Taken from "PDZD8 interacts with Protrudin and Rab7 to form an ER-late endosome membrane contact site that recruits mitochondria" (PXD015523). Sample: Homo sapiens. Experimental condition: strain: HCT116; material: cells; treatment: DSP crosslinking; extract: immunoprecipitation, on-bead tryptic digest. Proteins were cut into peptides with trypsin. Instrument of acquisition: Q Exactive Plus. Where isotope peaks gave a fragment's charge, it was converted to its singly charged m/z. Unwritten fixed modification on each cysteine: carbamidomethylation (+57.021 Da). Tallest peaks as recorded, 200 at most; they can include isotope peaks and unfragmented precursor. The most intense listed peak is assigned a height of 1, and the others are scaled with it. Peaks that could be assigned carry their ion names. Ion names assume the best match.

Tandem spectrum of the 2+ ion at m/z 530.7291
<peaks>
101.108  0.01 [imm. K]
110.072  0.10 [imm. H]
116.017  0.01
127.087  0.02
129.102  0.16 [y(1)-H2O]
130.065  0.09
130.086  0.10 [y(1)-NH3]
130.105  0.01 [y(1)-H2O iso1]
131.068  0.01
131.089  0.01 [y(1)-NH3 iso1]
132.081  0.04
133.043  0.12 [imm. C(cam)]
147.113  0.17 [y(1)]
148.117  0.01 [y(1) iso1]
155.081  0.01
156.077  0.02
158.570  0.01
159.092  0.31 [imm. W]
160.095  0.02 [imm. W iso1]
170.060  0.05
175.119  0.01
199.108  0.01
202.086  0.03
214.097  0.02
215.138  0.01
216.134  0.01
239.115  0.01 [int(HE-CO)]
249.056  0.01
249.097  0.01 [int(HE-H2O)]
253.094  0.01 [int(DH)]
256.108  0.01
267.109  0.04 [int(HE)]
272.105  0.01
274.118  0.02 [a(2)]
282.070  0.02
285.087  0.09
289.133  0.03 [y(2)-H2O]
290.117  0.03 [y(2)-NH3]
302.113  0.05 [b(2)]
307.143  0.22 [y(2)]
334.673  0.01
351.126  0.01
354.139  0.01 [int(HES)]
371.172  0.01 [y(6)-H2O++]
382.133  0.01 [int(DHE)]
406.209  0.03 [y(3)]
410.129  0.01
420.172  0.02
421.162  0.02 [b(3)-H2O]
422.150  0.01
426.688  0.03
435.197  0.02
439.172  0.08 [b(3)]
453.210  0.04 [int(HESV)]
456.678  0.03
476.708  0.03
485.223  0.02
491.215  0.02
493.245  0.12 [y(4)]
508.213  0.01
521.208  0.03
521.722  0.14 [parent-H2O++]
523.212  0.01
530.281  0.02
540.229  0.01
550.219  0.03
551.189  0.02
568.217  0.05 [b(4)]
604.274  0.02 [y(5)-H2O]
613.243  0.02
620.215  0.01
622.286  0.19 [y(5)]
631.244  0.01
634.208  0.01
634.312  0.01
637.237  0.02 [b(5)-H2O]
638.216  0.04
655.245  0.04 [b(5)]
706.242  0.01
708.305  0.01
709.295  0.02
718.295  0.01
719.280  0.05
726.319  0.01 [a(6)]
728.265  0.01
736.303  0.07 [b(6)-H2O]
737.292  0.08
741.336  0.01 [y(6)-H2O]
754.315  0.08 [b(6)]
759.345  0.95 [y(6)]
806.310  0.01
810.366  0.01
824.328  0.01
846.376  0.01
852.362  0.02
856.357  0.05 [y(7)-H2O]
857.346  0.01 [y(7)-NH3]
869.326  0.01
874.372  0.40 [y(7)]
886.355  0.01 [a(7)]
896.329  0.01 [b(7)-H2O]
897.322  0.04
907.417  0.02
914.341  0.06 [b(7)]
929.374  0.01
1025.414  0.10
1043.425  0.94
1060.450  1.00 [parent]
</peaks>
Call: WDHESVCK (0.99)
Modified residues: only the fixed ones; Chemical formula: C45H65N13O15S; Calculated monoisotopic mass: 1059.4444 Da; Error: -0.7 ppm; Bonds covered: 7 of 7; Protein match: Luc7-like protein 3 (LUC7L3, O95232); Location: 29-36; Organism: Homo sapiens